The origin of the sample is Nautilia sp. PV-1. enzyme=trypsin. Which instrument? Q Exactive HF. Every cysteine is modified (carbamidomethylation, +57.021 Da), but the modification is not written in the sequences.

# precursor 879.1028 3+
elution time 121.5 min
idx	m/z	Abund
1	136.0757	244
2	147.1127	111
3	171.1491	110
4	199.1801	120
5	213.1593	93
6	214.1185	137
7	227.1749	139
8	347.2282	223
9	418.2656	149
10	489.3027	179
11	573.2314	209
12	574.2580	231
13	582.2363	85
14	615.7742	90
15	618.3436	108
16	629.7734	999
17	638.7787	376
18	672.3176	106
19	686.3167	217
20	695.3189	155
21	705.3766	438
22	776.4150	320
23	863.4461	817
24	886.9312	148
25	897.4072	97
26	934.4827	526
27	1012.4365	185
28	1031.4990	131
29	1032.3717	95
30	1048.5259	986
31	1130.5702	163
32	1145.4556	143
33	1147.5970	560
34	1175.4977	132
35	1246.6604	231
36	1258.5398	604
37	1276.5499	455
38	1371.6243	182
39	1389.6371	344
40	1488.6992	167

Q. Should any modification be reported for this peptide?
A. Modified: yes (oxidation on M8).

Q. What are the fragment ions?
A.
147.1127,y1+
347.2282,y3+
418.2656,y4+
489.3027,y5+
618.3436,y6+
705.3766,y7+
776.4150,y8+
863.4461,y9+
934.4827,y10+
1048.5259,y11+
1147.5970,y12+
1246.6604,y13+
227.1749,b2+
897.4072,b8+
1012.4365,b9+
1175.4977,b10+
1276.5499,b11+
638.7787,b11++
1389.6371,b12+
695.3189,b12++
1488.6992,b13+
886.9312,b16++
1031.4990,y11-NH3+
1130.5702,y12-NH3+
1258.5398,b11-H2O+
629.7734,b11-H2O++
1371.6243,b12-H2O+
686.3167,b12-H2O++
199.1801,a2+
213.1593,internal-IV
214.1185,internal-VN
136.0757,Y immonium

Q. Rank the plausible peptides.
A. ILEEHGAM(ox)DYTIVVNASASEAASLK [99%]